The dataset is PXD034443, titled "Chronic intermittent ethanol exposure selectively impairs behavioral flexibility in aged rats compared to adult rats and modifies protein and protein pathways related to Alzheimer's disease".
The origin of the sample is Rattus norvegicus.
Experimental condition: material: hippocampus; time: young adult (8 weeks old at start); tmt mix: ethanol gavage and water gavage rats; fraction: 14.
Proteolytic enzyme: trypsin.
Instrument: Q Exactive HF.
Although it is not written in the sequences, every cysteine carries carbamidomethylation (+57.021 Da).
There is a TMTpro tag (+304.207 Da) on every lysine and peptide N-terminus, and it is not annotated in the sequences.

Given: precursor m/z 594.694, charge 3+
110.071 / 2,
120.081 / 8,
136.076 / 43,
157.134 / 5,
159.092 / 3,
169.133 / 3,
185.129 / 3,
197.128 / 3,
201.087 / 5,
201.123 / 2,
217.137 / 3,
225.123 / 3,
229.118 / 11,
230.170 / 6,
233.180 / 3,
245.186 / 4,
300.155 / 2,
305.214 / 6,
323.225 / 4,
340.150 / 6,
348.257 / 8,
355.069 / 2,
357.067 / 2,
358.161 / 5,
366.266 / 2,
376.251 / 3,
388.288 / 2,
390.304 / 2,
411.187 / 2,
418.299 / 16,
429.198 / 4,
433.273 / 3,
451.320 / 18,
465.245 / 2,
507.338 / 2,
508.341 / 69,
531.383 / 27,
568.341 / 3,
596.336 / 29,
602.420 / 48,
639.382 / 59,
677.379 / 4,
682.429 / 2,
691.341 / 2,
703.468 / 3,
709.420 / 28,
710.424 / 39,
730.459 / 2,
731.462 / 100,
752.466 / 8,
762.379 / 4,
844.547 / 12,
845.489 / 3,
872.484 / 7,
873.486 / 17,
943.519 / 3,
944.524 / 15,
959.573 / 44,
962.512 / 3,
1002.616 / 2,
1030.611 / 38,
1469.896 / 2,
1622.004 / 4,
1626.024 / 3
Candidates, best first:
1. LLAELDAIMGK	very strong
Chemical formula: C68[13C]14H142N14[15N]4O22S; Calculated mass: 1781.0618 Da; Matched intensity: 64%; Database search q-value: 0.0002; Species: Rattus norvegicus; Precursor neutral mass: 1781.060 Da; Residues whose order the peaks leave open: none
Interpreted peaks: 157.13 -> LA-CO internal, 185.13 -> LA internal, 201.09 -> AE internal, 201.12 -> LD-CO internal, 229.12 -> LD internal, 300.16 -> LDA internal, 305.21 -> whole tag, 340.15 -> ELD-H2O internal, 358.16 -> ELD internal, 390.30 -> a1, 418.30 -> b1, 429.20 -> AELD internal, 451.32 -> y1, 508.34 -> y2, 531.38 -> b2, 602.42 -> b3, 639.38 -> y3, 703.47 -> a4, 731.46 -> b4, 752.47 -> y4, 844.55 -> b5, 959.57 -> b6, 1002.62 -> a7, 1030.61 -> b7